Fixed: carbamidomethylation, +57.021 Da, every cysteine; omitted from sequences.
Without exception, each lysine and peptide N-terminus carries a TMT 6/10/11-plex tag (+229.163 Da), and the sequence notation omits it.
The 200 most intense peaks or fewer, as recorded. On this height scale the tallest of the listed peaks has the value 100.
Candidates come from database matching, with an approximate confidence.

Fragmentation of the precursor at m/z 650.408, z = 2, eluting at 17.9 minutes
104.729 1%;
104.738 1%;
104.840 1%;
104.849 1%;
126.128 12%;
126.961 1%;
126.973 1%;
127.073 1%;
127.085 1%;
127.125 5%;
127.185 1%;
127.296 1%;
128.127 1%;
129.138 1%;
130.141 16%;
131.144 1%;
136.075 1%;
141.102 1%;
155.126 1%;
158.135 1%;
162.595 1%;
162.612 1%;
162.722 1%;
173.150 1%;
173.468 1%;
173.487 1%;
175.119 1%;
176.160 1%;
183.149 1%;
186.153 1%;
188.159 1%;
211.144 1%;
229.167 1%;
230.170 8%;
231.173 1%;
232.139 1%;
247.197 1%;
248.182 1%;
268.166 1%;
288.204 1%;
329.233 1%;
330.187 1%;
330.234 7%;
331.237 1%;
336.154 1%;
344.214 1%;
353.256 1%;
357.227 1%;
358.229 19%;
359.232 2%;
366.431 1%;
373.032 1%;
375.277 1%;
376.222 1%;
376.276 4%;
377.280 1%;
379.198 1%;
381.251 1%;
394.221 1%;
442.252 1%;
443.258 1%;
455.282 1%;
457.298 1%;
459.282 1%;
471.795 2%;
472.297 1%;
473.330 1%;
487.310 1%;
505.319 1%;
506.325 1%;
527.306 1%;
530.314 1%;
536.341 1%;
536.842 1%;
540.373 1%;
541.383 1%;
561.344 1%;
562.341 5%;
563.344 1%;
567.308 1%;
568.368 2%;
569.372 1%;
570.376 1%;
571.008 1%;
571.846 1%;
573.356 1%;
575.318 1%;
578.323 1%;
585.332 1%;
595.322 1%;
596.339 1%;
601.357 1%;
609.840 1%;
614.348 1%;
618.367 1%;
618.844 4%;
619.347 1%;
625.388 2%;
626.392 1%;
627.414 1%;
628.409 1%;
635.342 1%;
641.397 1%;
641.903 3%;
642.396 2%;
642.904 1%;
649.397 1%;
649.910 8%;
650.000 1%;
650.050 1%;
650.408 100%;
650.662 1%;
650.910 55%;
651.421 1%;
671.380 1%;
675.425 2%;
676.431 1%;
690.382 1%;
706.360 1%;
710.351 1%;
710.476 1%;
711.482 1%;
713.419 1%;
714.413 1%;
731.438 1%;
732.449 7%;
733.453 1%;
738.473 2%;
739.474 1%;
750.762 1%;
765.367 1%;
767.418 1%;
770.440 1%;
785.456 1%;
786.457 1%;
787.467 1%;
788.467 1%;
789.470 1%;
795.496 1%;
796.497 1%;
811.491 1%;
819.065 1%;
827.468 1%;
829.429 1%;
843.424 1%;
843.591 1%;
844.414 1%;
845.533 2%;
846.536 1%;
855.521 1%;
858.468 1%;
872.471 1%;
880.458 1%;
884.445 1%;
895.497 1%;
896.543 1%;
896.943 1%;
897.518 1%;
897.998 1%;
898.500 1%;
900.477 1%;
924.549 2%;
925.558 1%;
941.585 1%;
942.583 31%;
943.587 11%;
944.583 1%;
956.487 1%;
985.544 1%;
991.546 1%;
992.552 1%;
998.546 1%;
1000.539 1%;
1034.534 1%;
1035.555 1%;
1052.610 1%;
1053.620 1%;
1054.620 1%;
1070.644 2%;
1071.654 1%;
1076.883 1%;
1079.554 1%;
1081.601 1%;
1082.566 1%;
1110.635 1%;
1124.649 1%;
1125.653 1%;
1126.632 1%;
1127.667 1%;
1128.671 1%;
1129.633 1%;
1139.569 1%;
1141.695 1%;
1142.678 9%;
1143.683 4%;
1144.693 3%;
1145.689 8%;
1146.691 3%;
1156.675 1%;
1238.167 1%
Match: QPLGLGEK
Estimated confidence: 99%
Modifications: only the fixed ones
Calculated monoisotopic mass: 1298.7964 Da
Matched intensity: 77%
Taxon: Chlamydomonas reinhardtii
Precursor neutral mass: 1298.801 Da
Order not shown by the fragments: none
Peak annotations: 376.276 y1 +K; 505.319 y2 +E; 562.341 y3 +G; 675.425 y4 +L; 732.449 y5 +G; 845.533 y6 +L; 942.583 y7 +P; 471.795 y7++; 358.229 b1 +Q; 455.282 b2 +P; 568.368 b3 +L; 625.388 b4 +G; 738.473 b5 +L; 795.496 b6 +G; 487.310 y2-H2O; 330.234 a1; 540.373 a3; 710.476 a5; 641.397 precursor-H2O++; 650.408 precursor++; 183.149 int. PL-CO; 211.144 int. PL; 268.166 int. PLG; 381.251 int. PLGL; 230.170 intact tag; 126.128 reporter ion; 127.125 reporter ion; 128.127 reporter ion; 129.138 reporter ion; 130.141 reporter ion; 131.144 reporter ion; 231.173 intact tag iso1; 331.237 a1 iso1; 359.232 b1 iso1; 377.280 y1 iso1; 472.297 y7++ iso1; 506.325 y2 iso1; 563.344 y3 iso1; 569.372 b3 iso1; 570.376 b3 iso2; 626.392 b4 iso1; 650.910 precursor++ iso1; 676.431 y4 iso1; 711.482 a5 iso1; 733.453 y5 iso1; 739.474 b5 iso1; 796.497 b6 iso1; 846.536 y6 iso1; 943.587 y7 iso1; 944.583 y7 iso2

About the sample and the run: Organism of origin: Chlamydomonas reinhardtii. Conditions of this sample: material: extracellular vesicles from culture medium. The digestion used trypsin. Peptides were fragmented with HCD and the spectra were recorded on Orbitrap Fusion.